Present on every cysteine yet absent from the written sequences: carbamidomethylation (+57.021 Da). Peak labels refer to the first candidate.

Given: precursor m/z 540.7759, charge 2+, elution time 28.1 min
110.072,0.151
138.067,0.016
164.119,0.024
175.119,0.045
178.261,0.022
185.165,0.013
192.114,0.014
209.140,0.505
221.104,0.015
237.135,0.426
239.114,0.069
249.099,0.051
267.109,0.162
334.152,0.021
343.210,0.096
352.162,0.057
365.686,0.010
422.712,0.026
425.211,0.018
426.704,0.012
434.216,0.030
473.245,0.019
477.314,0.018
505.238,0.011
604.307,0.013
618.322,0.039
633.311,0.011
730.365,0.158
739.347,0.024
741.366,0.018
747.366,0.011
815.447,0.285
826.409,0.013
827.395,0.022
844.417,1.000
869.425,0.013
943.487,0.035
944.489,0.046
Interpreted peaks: 175.119 y(1) +R | 618.322 y(5) | 747.366 y(6) +E | 844.417 y(7) +P | 422.712 y(7)^2 | 943.487 y(8) +V | 237.135 b(2) +HV | 826.409 y(7)-18 | 827.395 y(7)-17 | 209.140 a(2) | 110.072 imm. H
Candidate peptides:
#1 HVPESQVER	secure, 99%
Modified residues: none; Chemical formula: C45H73N15O16; Precursor mass error: +1.2 ppm; Source protein: Dipeptide ABC transporter, substrate-binding protein (dppAch2, Q2K8J2); Position in protein: 237-245; Taxon: Rhizobium etli; Neutral mass: 1079.537 Da; Residues the ladder does not order: S5-E8
Likely co-fragmented peptide: IVQHVSENR, 2+, precursor 541.29. Ions: 505.238 y(4) | 604.307 y(5) | 741.366 y(6) | 869.425 y(7)

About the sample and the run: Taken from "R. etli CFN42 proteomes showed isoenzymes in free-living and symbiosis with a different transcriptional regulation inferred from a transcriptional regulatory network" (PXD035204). Taxon: Rhizobium etli CFN 42. The sample: strain: CFN42; material: free-living cells; setting: free-living culture; time: 6 h growth; medium: minimal medium with ammonium chloride and succinate. Peptides were generated by digestion with trypsin. The measurements used LTQ as the mass spectrometer and HCD for fragmentation.